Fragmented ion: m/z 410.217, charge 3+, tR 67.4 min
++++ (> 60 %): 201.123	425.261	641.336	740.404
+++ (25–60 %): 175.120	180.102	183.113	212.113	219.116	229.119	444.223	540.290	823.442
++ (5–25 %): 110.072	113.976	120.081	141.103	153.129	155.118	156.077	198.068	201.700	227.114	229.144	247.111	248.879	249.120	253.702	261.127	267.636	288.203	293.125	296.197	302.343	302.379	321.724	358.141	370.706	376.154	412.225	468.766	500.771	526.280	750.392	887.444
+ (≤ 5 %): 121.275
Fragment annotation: 175.120 -> y1 +R | 288.203 -> y2 +L | 425.261 -> y3 +H | 540.290 -> y4 +D | 641.336 -> y5 +T | 740.404 -> y6 +V | 370.706 -> y6 2+ | 887.444 -> y7 +M[+15.9949] | 444.223 -> y7 2+ | 500.771 -> y8 2+ +I | 229.119 -> b2 +LD | 823.442 -> y7-CH4SO | 412.225 -> y7-CH4SO 2+ | 468.766 -> y8-CH4SO 2+ | 201.123 -> a2 | 219.116 -> internal-M[+15.9949]V-CO | 247.111 -> internal-M[+15.9949]V | 261.127 -> internal-IM[+15.9949] | 376.154 -> internal-DIM[+15.9949] | 110.072 -> Imm-H
Suggested sequence: LDIM[+15.9949]VTDHLR [near certain]
Matched intensity: 70%
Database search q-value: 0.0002
Source protein: Threonine--tRNA ligase, mitochondrial (MST1, P07236)
Location: 274-283
Protein's organism: Saccharomyces cerevisiae

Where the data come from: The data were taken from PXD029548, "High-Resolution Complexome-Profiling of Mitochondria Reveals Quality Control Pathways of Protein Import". Sample origin: Saccharomyces cerevisiae. Sample details: material: isolated mitochondria; extract: digitonin-solubilised protein complexes, blue native gel slice; fraction: gel slice 113. Protease for the digest: trypsin. Instrument of acquisition: Orbitrap Exploris 480.